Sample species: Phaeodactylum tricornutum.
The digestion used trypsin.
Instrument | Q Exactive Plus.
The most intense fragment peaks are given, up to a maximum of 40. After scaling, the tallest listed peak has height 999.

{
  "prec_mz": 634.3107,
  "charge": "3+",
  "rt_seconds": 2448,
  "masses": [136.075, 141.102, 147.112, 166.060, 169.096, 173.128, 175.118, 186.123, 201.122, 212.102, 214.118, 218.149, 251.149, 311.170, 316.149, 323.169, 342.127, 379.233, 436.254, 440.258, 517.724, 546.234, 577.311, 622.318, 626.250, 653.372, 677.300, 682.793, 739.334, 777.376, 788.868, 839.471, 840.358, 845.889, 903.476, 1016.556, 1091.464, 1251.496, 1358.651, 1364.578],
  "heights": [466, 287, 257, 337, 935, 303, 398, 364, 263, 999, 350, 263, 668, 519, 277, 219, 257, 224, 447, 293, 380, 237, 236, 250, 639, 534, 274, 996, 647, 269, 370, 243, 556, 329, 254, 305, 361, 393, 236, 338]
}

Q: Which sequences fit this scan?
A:
#1 IPNVILC(+57.02)GH(+57.02)YEC(+57.02)GGVR, probability 0.90

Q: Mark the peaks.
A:
- Y immonium, 136.075
- y1, 175.118
- int GGV, 214.118
- int PNV, 311.170
- y8^2, 517.724
- y9^2, 546.234
- y10^2, 626.250
- y6, 677.300
- y11^2, 682.793
- y12^2, 739.334
- y13^2, 788.868
- y7, 840.358
- y14^2, 845.889
- y9, 1091.464
- y10, 1251.496
- y11, 1364.578